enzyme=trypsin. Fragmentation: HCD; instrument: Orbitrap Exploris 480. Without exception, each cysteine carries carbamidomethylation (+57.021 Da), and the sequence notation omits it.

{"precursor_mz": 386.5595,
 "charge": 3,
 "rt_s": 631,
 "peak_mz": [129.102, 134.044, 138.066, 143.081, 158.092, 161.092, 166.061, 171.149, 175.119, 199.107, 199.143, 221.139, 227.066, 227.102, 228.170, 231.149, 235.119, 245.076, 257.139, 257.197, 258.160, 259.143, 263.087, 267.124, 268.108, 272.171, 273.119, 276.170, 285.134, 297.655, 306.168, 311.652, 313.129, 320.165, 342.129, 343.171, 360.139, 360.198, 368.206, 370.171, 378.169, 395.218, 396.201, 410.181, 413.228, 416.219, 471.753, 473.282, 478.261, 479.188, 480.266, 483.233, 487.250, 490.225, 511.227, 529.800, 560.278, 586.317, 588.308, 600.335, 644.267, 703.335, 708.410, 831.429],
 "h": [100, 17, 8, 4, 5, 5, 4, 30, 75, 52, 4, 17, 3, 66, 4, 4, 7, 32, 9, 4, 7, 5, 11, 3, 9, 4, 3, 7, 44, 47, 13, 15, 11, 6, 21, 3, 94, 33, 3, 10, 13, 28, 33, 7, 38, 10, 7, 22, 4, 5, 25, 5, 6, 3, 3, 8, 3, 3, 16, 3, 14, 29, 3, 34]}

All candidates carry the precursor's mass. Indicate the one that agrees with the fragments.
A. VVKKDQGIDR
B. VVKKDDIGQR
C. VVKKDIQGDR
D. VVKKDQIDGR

Option B. Matched b and y ions: 9 for A, 11 for B, 9 for C and 9 for D.

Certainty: 99%
Ions assigned: 158.092 y1-NH3; 171.149 a2; 175.119 y1; 199.143 b2; 228.170 b4 2+; 343.171 y3-NH3; 360.198 y3; 416.219 y7 2+; 471.753 y8-NH3 2+; 473.282 y4; 480.266 y8 2+; 487.250 KKDD internal; 529.800 y9 2+; 588.308 y5; 703.335 y6; 831.429 y7